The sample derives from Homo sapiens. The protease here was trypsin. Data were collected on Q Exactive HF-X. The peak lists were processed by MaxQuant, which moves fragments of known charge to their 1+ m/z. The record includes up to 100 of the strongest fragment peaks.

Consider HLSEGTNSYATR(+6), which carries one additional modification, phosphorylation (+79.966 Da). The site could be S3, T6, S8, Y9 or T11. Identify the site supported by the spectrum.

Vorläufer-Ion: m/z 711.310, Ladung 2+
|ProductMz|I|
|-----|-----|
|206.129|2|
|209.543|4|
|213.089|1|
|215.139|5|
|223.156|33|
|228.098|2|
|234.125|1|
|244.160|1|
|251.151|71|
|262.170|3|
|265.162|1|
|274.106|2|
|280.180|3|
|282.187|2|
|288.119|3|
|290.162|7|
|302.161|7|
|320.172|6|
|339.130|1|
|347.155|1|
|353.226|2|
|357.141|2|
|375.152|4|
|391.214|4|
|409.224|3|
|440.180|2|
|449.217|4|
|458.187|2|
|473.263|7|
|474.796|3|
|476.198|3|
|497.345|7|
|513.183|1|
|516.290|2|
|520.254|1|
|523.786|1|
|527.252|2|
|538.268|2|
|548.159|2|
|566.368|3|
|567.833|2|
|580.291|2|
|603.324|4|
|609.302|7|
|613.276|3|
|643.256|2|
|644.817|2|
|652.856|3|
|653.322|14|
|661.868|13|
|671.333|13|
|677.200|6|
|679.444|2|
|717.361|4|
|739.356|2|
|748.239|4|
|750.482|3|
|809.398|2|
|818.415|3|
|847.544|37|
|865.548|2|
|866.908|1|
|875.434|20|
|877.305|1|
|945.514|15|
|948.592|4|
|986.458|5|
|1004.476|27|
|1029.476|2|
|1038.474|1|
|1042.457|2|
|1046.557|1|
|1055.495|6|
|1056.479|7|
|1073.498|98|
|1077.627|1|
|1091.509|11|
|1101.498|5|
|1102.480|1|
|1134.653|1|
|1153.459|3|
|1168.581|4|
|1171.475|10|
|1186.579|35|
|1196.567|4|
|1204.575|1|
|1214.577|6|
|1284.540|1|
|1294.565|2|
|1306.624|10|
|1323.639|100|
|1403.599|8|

The peptide is HLS(ph)EGTNSYATR(+6); the site is S3. When tested against y7 at 818.415, y8 at 875.434 and y9 at 1004.476, the placement at S3 holds and the placement at T6 does not. Placement on S3 fits y5 at 603.324, y8 at 875.434 and y9 at 1004.476; placement on S8 does not. The signal assigned to y5 at 603.324, y8 at 875.434 and y9 at 1004.476 is compatible with S3 and not with Y9.

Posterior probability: 0.99
Ions assigned: 223.156 a2; 251.151 b2; 265.162 y2-NH3; 282.187 y2; 288.119 int. EGT; 320.172 b3-H3PO4; 353.226 y3; 449.217 b4-H3PO4; 516.290 y4; 603.324 y5; 717.361 y6; 818.415 y7; 875.434 y8; 986.458 y9-H2O; 1004.476 y9; 1042.457 b10-H3PO4; 1073.498 y10-H3PO4; 1153.459 y10-H2O; 1171.475 y10; 1186.579 y11-H3PO4; 1284.540 y11